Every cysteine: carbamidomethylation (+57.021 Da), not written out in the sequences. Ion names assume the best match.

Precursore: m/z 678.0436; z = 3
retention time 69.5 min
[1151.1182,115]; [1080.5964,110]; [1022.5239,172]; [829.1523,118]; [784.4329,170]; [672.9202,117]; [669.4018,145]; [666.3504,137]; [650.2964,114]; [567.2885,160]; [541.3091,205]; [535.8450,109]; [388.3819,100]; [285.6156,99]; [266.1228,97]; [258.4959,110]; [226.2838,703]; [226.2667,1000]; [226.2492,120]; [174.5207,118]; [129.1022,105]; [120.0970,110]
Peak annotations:
541.3091 → y5
669.4018 → y6
784.4329 → y7
266.1228 → b3
567.2885 → b6
666.3504 → b7
1022.5239 → b10
Proposed sequence: HGATSIVNLELLDKPPATR
Confidence: high, 90%
Modifications: none; Monoisotopic mass: 2031.1113 Da; Precursor mass error: -1.1 ppm; Explained intensity: 26%; Cleavages seen: 7 of 18; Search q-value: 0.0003; Protein's organism: Chlamydomonas reinhardtii; Observed mass: 2031.109 Da

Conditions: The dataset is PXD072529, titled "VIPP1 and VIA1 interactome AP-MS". Species listed for the study: Synechocystis sp. PCC 6803 and Chlamydomonas reinhardtii. Sample conditions: extract: co-immunoprecipitation eluate, in-gel trypsin digest. enzyme=trypsin. Tandem mass spectra were obtained by HCD.